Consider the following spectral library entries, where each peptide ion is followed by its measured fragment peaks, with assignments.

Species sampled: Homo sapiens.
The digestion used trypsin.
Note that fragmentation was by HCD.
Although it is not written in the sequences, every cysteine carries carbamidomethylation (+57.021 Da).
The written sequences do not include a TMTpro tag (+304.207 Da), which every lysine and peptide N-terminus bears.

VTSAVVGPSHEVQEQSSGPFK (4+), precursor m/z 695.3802
1001.52 ; intensité 138
919.47 ; intensité 250
918.56 ; intensité 101 b7
863.46 ; intensité 237
861.54 ; intensité 221 b6
806.38 ; intensité 473
798.94 ; intensité 307 b13²⁺ M+1
798.44 ; intensité 175 b13²⁺
762.47 ; intensité 627 b5
752.46 ; intensité 229 y4
734.91 ; intensité 289 b12²⁺ M+1
734.41 ; intensité 172 b12²⁺
685.38 ; intensité 476 b11²⁺ M+1
684.87 ; intensité 330 b11²⁺
671.38 ; intensité 122
663.92 ; intensité 132
663.40 ; intensité 672 b4
620.85 ; intensité 137
607.28 ; intensité 105
598.39 ; intensité 656 y2
592.36 ; intensité 170 b3
589.36 ; intensité 410
580.33 ; intensité 120
574.35 ; intensité 97 b3-H2O
508.21 ; intensité 87
465.75 ; intensité 229
451.32 ; intensité 999 y1
404.28 ; intensité 184 b1
401.23 ; intensité 174
388.29 ; intensité 106
348.22 ; intensité 433 y3²⁺
342.13 ; intensité 155
305.22 ; intensité 176 intact tag
230.17 ; intensité 139
217.13 ; intensité 228
213.09 ; intensité 156
155.08 ; intensité 208 int GP
136.08 ; intensité 107
120.08 ; intensité 113 immonium F
110.07 ; intensité 268 immonium H
Posterior probability: 99%

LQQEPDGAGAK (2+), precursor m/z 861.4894
1566.85 ; intensité 198
1565.85 ; intensité 175
1564.84 ; intensité 165
1561.83 ; intensité 363
1560.83 ; intensité 228
1559.84 ; intensité 70
1543.82 ; intensité 83
1502.79 ; intensité 100
1501.79 ; intensité 98
1497.79 ; intensité 86
1496.77 ; intensité 83
1287.65 ; intensité 83 y10-NH3
1143.59 ; intensité 140 b8
1072.56 ; intensité 105 b7
1048.56 ; intensité 119 y8
1030.55 ; intensité 97 y8-H2O
1015.54 ; intensité 296 b6
919.52 ; intensité 999 y7
829.46 ; intensité 287
822.46 ; intensité 82 y6
803.46 ; intensité 877 b4
775.46 ; intensité 262 a4
758.38 ; intensité 74
707.44 ; intensité 744 y5
674.41 ; intensité 463 b3
650.41 ; intensité 123 y4
646.42 ; intensité 128 a3
579.38 ; intensité 416 y3
563.38 ; intensité 90
546.36 ; intensité 446 b2
522.36 ; intensité 134 y2
505.29 ; intensité 78
451.32 ; intensité 443 y1
418.30 ; intensité 760 b1
390.30 ; intensité 268 a1
305.21 ; intensité 385 intact tag
233.18 ; intensité 150
230.17 ; intensité 282
227.75 ; intensité 97
175.12 ; intensité 70
Posterior probability: 99%

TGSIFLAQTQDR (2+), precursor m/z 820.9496
1485.77 ; intensité 510
1484.77 ; intensité 463
1483.76 ; intensité 407
1480.75 ; intensité 999
1479.75 ; intensité 790
1478.75 ; intensité 267
1467.75 ; intensité 102
1466.75 ; intensité 95
1462.73 ; intensité 168
1461.74 ; intensité 76
1436.73 ; intensité 79
1435.73 ; intensité 50
1411.73 ; intensité 70
1408.71 ; intensité 64
1336.68 ; intensité 94
1306.64 ; intensité 66
1235.63 ; intensité 210 y11
1178.61 ; intensité 64 y10
1091.58 ; intensité 61 y9
994.59 ; intensité 118 b7
978.50 ; intensité 135 y8
923.55 ; intensité 161 b6
831.43 ; intensité 100 y7
810.47 ; intensité 295 b5
718.34 ; intensité 87 y6
663.40 ; intensité 205 b4
647.31 ; intensité 57 y5
635.40 ; intensité 67 a4
550.32 ; intensité 139 b3
519.25 ; intensité 70 y4
406.26 ; intensité 99 b1
305.21 ; intensité 71 intact tag
273.12 ; intensité 52 y2-NH3
233.18 ; intensité 57
230.17 ; intensité 86
230.11 ; intensité 57
175.12 ; intensité 610 y1
158.09 ; intensité 66 y1-NH3
120.08 ; intensité 104 immonium F
112.09 ; intensité 60 immonium R-NH3
Posterior probability: 99%